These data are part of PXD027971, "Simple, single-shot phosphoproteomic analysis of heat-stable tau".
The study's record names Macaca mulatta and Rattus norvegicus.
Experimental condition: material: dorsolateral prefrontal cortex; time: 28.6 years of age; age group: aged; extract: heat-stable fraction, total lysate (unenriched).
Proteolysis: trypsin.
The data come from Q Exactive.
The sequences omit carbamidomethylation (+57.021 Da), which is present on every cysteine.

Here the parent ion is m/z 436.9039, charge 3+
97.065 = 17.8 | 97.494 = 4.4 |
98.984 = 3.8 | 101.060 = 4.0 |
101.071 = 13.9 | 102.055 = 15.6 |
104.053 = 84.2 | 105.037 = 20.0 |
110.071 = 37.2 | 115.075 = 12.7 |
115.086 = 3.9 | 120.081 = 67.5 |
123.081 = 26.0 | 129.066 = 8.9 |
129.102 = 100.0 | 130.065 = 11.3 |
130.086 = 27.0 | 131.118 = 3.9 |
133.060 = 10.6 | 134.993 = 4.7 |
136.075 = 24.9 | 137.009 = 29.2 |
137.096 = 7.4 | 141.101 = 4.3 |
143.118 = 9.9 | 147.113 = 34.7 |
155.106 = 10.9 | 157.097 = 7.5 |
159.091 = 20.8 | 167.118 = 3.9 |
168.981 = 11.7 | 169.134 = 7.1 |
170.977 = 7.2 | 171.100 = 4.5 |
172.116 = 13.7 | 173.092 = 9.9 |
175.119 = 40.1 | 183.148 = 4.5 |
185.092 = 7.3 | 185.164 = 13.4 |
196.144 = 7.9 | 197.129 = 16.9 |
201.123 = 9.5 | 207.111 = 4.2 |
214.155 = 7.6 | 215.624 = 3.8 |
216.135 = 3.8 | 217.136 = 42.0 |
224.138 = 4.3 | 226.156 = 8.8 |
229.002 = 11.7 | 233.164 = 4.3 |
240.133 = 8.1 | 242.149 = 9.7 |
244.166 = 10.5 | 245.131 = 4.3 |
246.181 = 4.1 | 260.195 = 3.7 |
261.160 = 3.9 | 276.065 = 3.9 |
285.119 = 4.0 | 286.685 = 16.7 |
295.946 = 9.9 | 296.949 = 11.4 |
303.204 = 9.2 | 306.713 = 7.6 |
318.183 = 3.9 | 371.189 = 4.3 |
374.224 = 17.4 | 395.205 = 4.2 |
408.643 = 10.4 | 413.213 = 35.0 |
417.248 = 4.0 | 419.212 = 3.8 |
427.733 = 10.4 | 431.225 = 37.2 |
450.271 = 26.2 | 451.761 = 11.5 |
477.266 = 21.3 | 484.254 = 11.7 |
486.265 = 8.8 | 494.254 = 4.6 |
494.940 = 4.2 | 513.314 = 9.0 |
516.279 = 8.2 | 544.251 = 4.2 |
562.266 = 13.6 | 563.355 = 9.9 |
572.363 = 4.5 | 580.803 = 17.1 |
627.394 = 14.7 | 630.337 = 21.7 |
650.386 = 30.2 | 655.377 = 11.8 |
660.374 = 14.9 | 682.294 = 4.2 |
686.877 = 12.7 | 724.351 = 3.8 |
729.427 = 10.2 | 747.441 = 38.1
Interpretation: KSGGTMPSIFGVK
Match probability: 99%
Modified residues: none | Formula: C58H97N15O17S | Calculated monoisotopic mass: 1307.6908 Da | Precursor error: -0.7 ppm | Intensity explained: 39% | Cleavages seen: 9 of 12 | Neutral mass: 1307.690 Da | Residues the ladder does not order: K1-S2, G3-T5
Interpreted peaks:
  147.11 y1
  246.18 y2
  303.20 y3
  450.27 y4
  563.36 y5
  650.39 y6
  747.44 y7
  374.22 y7 2+
  216.14 b2
  431.23 b5
  562.27 b6
  129.10 y1-H2O
  130.09 y1-NH3
  729.43 y7-H2O
  413.21 b5-H2O
  207.11 b5-H2O 2+
  544.25 b6-H2O
  318.18 internal IFG
  417.25 internal IFGV
  104.05 imm(M)
  120.08 imm(F)